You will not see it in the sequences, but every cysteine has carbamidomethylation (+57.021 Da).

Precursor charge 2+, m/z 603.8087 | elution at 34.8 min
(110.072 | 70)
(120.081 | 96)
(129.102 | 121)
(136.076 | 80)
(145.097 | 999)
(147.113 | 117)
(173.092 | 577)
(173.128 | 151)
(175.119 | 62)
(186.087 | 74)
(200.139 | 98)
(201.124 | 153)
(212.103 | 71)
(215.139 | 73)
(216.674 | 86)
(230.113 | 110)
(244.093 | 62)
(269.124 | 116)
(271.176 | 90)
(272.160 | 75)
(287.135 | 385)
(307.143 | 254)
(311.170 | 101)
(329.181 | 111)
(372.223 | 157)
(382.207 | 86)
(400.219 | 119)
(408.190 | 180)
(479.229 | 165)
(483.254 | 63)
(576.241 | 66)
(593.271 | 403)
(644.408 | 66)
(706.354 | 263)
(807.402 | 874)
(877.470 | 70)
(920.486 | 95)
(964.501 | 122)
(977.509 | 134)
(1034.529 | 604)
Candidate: TAGGITINATCK
Confidence: firm, 99%
Calculated mass: 1205.6074 Da
Precursor mass error: -3.8 ppm
Share of listed intensity explained: 84%
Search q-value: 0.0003
Source protein: Developmentally regulated gtp-binding protein (A0A0F7SW38)
Location: 183-194
Species: Phaffia rhodozyma
Order taken from the database: T1-A2
Peak annotations:
129.102	y1-H2O
145.097	a2
147.113	y1
173.092	b2
186.087	int. NA
212.103	b3-H2O
215.139	int. IT
230.113	b3
269.124	b4-H2O
272.160	int. GIT
287.135	b4
307.143	y2
311.170	int. TIN-H2O
329.181	int. TIN
372.223	a5
382.207	b5-H2O
400.219	b5
408.190	y3
479.229	y4
483.254	b6-H2O
576.241	y5-NH3
593.271	y5
706.354	y6
807.402	y7
920.486	y8
977.509	y9
1034.529	y10

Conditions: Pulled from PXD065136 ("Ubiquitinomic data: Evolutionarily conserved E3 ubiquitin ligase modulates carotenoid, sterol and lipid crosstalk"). The sample analysed here came from Phaffia rhodozyma. Sample details: strain: CBS 6938; material: cells; time: 12 h culture; extract: K-ε-GG ubiquitin remnant peptide enrichment. The protease used was trypsin. Instrument: Q Exactive HF-X, HCD.